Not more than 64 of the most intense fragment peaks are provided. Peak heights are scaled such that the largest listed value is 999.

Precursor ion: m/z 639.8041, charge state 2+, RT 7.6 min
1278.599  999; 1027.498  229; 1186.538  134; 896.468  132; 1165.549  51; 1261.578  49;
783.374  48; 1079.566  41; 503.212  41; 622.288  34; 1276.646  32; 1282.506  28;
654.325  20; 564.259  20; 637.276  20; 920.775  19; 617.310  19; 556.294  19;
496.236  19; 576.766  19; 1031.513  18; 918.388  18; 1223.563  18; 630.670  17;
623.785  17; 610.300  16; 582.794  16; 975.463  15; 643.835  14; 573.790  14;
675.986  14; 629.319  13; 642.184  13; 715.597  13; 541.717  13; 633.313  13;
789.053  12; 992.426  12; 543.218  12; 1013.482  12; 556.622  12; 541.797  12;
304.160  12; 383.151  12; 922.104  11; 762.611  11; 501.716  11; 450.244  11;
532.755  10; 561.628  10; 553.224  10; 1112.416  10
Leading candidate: (+57.02)-GHMLENHVER (tentative, 55%); or GH(+57.02)MLENHVER (doubtful, 30%)
These differ only in where the modification sits.
Protein: Inter-alpha-trypsin inhibitor heavy chain H1 (ITIH1, P19827) | Protein positions: 555-564 | Species: Homo sapiens
Fragment ions (top candidate):
1278.60: prec
1027.50: y8
896.47: y7
783.37: y6
654.33: y5
496.24: b4
582.79: y9++
975.46: b8
304.16: y2
383.15: b3

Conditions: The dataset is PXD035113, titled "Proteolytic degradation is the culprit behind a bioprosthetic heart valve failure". The sample was prepared from Homo sapiens. Cleavage enzyme: trypsin. The instrument used was maXis.